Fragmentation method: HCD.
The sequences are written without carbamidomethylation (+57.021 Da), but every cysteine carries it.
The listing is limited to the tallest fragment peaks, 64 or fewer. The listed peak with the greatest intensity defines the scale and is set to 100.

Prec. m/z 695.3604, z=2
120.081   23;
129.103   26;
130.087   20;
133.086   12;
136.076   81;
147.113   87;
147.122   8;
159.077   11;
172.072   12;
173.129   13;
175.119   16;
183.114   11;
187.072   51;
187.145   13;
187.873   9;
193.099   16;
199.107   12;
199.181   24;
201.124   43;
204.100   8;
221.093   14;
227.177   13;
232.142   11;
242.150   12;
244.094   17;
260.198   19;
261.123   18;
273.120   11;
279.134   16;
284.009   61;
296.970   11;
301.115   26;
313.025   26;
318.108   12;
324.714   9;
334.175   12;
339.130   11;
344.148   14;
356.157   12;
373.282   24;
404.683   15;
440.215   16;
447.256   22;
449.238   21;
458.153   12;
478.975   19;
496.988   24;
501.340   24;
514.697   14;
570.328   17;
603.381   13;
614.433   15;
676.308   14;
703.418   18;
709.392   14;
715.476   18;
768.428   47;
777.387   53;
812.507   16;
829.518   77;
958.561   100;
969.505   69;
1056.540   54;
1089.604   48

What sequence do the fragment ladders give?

The uncharged mass of the precursor at m/z 695.3604 (2+) is 1388.706 Da.

For the y series, read from the C-terminus and start from water plus a proton (19.018):
y1 147.113: +128.095 = K
y2 260.198: +113.085 = L/I
y3 373.282: +113.084 = L/I
y4 501.340: +128.058 = Q
y6 715.476: +214.136 = a gap that fits L/I + T (order open)
y7 829.518: +114.042 = N
y8 958.561: +129.043 = E
y9 1089.604: +131.043 = M
Gap between the last y ion and the whole peptide (MH+): 300.11 = a gap that fits H + Y, or N + W (order open)

The b series goes from the N-terminus, and its starting value is a proton (1.007):
b? 172.072: +171.065 = a gap that fits G + N (order open)
b? 301.115: +129.043 = E

The steps fix {171.065}EMEN{214.136}QLLK, where a mass stands for residues that they leave open. Any L could be I.

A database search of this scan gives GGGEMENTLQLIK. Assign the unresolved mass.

GGG accounts for the 171.065 gap (calc. 171.064).
TL accounts for the 214.136 gap (calc. 214.132).
Whole peptide: calculated 1388.697 Da, measured 1388.706.

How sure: 99%
Peak identities:
- y1-H2O, 129.103
- y1-NH3, 130.087
- y1, 147.113
- b3, 172.072
- int. GGE, 244.094
- y2, 260.198
- a4, 273.120
- b4, 301.115
- y3, 373.282
- y4, 501.340
- y6, 715.476
- y7, 829.518
- y8, 958.561
- y9, 1089.604